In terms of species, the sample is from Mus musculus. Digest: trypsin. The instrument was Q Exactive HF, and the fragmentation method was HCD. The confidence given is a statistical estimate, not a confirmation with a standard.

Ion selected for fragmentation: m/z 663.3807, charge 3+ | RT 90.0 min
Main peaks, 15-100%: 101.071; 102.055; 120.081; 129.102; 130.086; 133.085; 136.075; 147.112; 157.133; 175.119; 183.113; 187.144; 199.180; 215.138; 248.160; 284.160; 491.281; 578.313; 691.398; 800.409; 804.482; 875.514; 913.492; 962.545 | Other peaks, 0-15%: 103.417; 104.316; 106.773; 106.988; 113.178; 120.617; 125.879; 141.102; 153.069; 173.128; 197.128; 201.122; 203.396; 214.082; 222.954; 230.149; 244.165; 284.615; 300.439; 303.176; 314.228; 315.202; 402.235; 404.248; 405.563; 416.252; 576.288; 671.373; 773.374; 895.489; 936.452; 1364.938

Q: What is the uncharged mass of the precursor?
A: By the relation M = (m/z − 1.00728) × 3, M is 1987.120 Da.

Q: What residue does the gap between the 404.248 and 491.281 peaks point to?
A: Observed 87.033, residue mass 87.032, matched to serine (S).

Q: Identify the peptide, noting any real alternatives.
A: LTSLQQELLSALLSSGVTK [confident, 99%]

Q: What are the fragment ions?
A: 101.071 immonium Q, 102.055 immonium E, 129.102 y1-H2O, 130.086 y1-NH3, 147.112 y1, 173.128 internal SL-CO, 183.113 internal SL-H2O, 187.144 a2, 197.128 b2-H2O, 201.122 internal SL, 215.138 b2, 230.149 y2-H2O, 248.160 y2, 284.160 b3-H2O, 404.248 y4, 491.281 y5, 578.313 y6, 671.373 b6, 691.398 y7, 800.409 b7, 804.482 y8, 875.514 y9, 895.489 b8-H2O, 913.492 b8, 962.545 y10